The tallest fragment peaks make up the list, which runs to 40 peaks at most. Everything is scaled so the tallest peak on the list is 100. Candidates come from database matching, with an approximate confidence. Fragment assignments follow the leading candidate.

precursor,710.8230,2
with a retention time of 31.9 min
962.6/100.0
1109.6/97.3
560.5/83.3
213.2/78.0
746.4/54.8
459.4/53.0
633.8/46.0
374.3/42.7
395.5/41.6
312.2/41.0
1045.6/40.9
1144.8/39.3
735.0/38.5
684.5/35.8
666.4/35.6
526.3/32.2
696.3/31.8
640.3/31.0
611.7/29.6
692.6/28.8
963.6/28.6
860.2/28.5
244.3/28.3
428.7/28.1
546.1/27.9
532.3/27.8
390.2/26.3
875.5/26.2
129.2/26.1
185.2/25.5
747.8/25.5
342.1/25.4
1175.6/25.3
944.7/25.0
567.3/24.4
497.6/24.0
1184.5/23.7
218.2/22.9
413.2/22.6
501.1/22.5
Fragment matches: [(374.3, "y4"), (560.5, "y6 +GE"), (746.4, "y8 +SV"), (875.5, "y9 +E"), (962.6, "y10 +S"), (1109.6, "y11 +M[Oxidation]"), (213.2, "b2 +PD"), (312.2, "b3 +V"), (459.4, "b4 +M[Oxidation]"), (1175.6, "b12"), (185.2, "a2"), (963.6, "y10+i")]
Possible identities: {"PDVM[Oxidation]SESVGEGAAR": 0.99}
Modifications: oxidation on M4; Theoretical neutral mass: 1419.6300 Da; Error: +1.0 ppm; Explained intensity: 44%; Precursor neutral mass: 1419.631 Da; Termini: one end was not made by the enzyme; Order taken from the database: P1-D2, S7-V8, G9-E10, G11-A12, A13-R14

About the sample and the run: The digest was prepared with trypsin. Fragmentation = HCD. Fragment tolerance: 0.5 m/z.